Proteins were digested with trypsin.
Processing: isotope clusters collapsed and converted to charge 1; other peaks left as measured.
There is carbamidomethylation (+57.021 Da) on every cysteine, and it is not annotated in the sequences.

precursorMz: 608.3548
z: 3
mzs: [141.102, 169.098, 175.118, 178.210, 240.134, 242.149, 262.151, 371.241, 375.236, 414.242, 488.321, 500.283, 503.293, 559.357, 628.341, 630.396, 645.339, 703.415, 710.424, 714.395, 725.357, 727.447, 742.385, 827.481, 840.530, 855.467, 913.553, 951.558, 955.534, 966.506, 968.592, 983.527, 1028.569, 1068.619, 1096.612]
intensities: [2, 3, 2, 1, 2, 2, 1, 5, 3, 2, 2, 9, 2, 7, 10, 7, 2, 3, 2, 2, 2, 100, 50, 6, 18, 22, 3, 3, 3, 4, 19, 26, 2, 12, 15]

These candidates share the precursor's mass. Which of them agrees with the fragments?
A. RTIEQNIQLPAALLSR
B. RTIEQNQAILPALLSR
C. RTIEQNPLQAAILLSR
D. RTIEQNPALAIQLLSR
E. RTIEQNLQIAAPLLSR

A, peptide RTIEQNIQLPAALLSR.

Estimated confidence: 99%
What each peak is: 141.102 [internal PA-28] | 169.098 [internal PA] | 175.118 [y1] | 240.134 [internal PAA] | 242.149 [internal IQ] | 262.151 [y2] | 371.241 [b3] | 375.236 [y3] | 488.321 [y4] | 500.283 [b4] | 559.357 [y5] | 628.341 [b5] | 630.396 [y6] | 710.424 [y7-17] | 714.395 [a6] | 725.357 [b6-17] | 727.447 [y7] | 742.385 [b6] | 840.530 [y8] | 855.467 [b7] | 951.558 [y9-17] | 955.534 [a8] | 966.506 [b8-17] | 968.592 [y9] | 983.527 [b8] | 1068.619 [a9] | 1096.612 [b9]